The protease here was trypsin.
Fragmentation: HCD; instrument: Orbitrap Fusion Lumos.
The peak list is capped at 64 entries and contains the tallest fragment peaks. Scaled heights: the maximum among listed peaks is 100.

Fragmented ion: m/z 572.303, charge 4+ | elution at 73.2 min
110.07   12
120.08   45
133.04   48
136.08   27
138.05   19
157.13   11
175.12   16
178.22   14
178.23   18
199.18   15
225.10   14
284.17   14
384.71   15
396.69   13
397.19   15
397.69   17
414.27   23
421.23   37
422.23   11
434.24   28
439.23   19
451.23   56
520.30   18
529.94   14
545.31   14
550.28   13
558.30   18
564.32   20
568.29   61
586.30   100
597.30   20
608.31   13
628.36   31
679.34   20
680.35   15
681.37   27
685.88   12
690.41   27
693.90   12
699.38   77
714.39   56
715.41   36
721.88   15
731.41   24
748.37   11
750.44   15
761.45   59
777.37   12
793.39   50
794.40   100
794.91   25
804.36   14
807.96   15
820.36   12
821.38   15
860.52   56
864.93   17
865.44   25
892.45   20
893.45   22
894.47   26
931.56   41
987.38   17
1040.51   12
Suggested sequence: HSITFLC[Carbamidomethyl]GDGGPLAVAAVVHHK (0.99)
Modified residues: carbamidomethylation on C7; Calculated mass: 2285.1739 Da; Intensity explained: 52%; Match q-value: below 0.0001; Stretches of unproven order: H1-S2, I3-T4, G10-L13, A17-V18, H21-K22
Fragment matches: 586.30: b5 | 794.40: y16++ | 699.38: b6 | 568.29: b5-H2O | 761.45: y7 | 860.52: y8 | 714.39: y15++ | 133.04: Imm-C(cam) | 120.08: Imm-F | 931.56: y9 | 421.23: y3 | 628.36: y13++ | 681.37: b6-H2O | 690.41: y6 | 439.23: b4 | 558.30: a5 | 520.30: y4 | 284.17: y2 | 529.94: y16+++ | 225.10: b2 | 685.88: y14++ | 110.07: Imm-H